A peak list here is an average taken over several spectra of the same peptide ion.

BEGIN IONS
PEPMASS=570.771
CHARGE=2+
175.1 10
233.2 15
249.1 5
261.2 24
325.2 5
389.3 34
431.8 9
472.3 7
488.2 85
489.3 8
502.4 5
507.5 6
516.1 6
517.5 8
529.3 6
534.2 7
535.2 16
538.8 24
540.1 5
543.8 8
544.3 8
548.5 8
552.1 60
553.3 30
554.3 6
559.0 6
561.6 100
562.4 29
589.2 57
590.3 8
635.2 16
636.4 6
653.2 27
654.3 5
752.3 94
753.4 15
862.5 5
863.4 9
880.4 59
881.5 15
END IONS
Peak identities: {"175.1": "y1", "488.2": "y4", "589.2": "y5", "752.3": "y6", "880.4": "y7", "261.2": "b2", "389.3": "b3", "552.1": "b4", "653.2": "b5", "862.5": "y7-H2O", "863.4": "y7-NH3", "431.8": "y7-H2O²⁺", "534.2": "b4-H2O", "535.2": "b4-NH3", "635.2": "b5-H2O", "233.2": "a2", "561.6": "precursor-H2O²⁺", "489.3": "y4 iso1", "590.3": "y5 iso1", "654.3": "b5 iso1", "753.4": "y6 iso1", "881.5": "y7 iso1"}
Peptide call: M[+15.9949]LQYTPTDR
Confidence in the match: confident
Elemental formula: C48H77N13O17S | Theoretical neutral mass: 1139.5281 Da | Organism: Schizosaccharomyces pombe | Order not shown by the fragments: M1-L2, P6-D8

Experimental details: The sample comes from Schizosaccharomyces pombe. Acquired with CID fragmentation. MS2 resolution: low (0.5 m/z tolerance).